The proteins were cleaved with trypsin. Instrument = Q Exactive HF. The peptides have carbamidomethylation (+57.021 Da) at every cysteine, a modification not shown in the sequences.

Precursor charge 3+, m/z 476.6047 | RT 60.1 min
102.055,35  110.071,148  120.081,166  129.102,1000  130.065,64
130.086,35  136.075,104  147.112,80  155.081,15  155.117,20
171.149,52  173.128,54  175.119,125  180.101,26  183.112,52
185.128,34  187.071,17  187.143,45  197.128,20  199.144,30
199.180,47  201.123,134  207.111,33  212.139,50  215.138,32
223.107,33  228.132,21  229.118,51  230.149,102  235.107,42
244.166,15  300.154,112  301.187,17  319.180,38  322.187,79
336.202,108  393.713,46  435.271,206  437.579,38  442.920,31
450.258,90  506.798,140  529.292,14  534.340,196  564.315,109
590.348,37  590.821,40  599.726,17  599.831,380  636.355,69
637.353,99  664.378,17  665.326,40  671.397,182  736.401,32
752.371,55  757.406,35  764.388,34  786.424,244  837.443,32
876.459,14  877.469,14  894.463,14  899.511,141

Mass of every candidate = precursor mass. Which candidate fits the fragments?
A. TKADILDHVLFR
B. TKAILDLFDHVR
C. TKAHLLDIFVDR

Select A (TKADILDHVLFR). Count of matched b and y ions: 18 for A, 7 for B and 7 for C.

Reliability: 99%
Peak annotations:
599.83 → y(10)^2
786.42 → y(6)
435.27 → y(3)
534.34 → y(4)
671.40 → y(5)
120.08 → imm(F)
110.07 → imm(H)
899.51 → y(7)
506.80 → y(8)^2
201.12 → internal-DI-CO
175.12 → y(1)
300.15 → internal-ADI
564.32 → y(9)^2
336.20 → y(5)^2
230.15 → b(2)
450.26 → y(7)^2
322.19 → y(2)
229.12 → internal-DI
212.14 → b(2)-H2O
393.71 → y(6)^2
590.82 → y(10)-H2O^2
757.41 → b(7)
442.92 → y(11)^3
187.07 → internal-AD
301.19 → b(3)
877.47 → b(8)-H2O+i
894.46 → b(8)
529.29 → b(5)
876.46 → b(8)-H2O